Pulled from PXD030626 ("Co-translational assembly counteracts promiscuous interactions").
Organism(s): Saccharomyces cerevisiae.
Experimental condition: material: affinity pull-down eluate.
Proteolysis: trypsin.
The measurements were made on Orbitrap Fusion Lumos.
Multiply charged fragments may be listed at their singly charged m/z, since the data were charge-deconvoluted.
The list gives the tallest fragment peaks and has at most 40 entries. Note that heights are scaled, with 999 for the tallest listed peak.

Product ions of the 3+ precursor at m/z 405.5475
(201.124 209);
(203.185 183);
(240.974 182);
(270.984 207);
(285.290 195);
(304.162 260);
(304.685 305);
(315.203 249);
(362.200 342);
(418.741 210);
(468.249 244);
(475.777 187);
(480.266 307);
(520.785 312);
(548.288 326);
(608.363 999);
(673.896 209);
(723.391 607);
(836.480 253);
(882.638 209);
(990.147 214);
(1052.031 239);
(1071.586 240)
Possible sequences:
  SSGFIDHRPAK [99%]
Modified residues: none | Calculated mass: 1213.6204 Da | Error: +0.2 ppm | Matched intensity: 52% | Cleavages seen: 5 of 10 | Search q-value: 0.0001 | Source protein: Probable ATP-dependent RNA helicase DHR1 (ECM16, Q04217) | Location: 209-219 | Protein's organism: Saccharomyces cerevisiae
Fragment matches: 201.124 [y2-NH3] | 304.685 [y5²⁺] | 315.203 [y3] | 362.200 [y6²⁺] | 418.741 [y7²⁺] | 520.785 [y9²⁺] | 608.363 [y5] | 723.391 [y6] | 836.480 [y7]